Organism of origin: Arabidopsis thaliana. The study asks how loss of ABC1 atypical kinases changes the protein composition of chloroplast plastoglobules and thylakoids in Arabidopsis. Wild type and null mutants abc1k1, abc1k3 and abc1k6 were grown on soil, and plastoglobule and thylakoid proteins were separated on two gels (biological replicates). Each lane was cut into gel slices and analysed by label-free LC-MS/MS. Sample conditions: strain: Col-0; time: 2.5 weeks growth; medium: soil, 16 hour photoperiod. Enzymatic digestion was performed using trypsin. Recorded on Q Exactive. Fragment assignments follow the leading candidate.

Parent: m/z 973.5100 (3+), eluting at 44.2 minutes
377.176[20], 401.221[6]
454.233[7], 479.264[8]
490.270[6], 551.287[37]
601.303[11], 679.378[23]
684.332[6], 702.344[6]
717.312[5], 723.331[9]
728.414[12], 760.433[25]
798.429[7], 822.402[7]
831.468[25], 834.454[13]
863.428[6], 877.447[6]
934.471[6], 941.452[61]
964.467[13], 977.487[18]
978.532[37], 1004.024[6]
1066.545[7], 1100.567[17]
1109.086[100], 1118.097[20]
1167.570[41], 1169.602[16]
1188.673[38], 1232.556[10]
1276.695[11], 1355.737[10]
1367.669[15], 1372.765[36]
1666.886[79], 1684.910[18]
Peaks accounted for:
y8: 760.433
y9 +A: 831.468
y10 +F: 978.532
y12 +PI: 1188.673
y14 +PS: 1372.765
y17 +PNT: 1684.910
y22^2+: 1109.086
b5: 454.233
b6 +F: 601.303
b7 +T: 702.344
y14-NH3: 1355.737
y15-H2O^2+: 728.414
y17-H2O: 1666.886
y17-NH3^2+: 834.454
y22-NH3^2+: 1100.567
b7-H2O: 684.332
internal-PVGF: 401.221
Proposed peptide: EAPVGFTPPQLD[-18.0106]PNTPSPIFAGSTGGLLR
Estimated probability: 0.25
Could also be: EAPVGFTPPQLDPNT[-18.0106]PSPIFAGSTGGLLR - 0.15
Same sequence; the site is what is uncertain.
Measured neutral mass: 2917.508 Da